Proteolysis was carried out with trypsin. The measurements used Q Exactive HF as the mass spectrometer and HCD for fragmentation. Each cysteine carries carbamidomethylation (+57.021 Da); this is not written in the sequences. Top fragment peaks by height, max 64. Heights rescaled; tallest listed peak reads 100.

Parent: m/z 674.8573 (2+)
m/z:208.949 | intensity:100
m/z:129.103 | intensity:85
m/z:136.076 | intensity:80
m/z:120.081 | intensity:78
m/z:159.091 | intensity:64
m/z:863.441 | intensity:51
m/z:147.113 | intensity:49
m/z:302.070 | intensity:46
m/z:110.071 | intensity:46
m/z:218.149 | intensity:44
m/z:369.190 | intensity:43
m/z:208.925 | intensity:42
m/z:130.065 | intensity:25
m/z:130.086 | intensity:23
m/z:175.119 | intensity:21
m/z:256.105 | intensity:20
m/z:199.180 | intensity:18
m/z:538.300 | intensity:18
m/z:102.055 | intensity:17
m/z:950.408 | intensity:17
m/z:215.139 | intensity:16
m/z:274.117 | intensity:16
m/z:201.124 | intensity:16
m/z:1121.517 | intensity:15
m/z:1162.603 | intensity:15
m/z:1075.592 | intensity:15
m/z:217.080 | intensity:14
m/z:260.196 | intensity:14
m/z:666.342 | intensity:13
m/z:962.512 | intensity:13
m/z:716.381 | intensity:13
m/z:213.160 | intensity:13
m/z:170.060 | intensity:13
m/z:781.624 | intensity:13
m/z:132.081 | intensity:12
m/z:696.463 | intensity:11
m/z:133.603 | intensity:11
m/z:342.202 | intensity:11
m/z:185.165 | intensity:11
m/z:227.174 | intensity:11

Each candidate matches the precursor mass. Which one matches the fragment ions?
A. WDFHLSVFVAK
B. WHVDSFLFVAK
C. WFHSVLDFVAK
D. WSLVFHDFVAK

Answer: D
Matched fragment ions of the b and y series: 3 for A, 3 for B, 3 for C and 7 for D.

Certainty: secure, 99%
Annotation:
129.103 → y1-H2O
120.081 → immonium F
159.091 → immonium W
863.441 → y7
147.113 → y1
110.071 → immonium H
218.149 → y2
369.190 → b3-H2O
130.086 → y1-NH3
256.105 → b2-H2O
538.300 → y9²⁺
274.117 → b2
201.124 → y2-NH3
1075.592 → y9
666.342 → prec-NH3²⁺
962.512 → y8
213.160 → int. LV
185.165 → int. LV-CO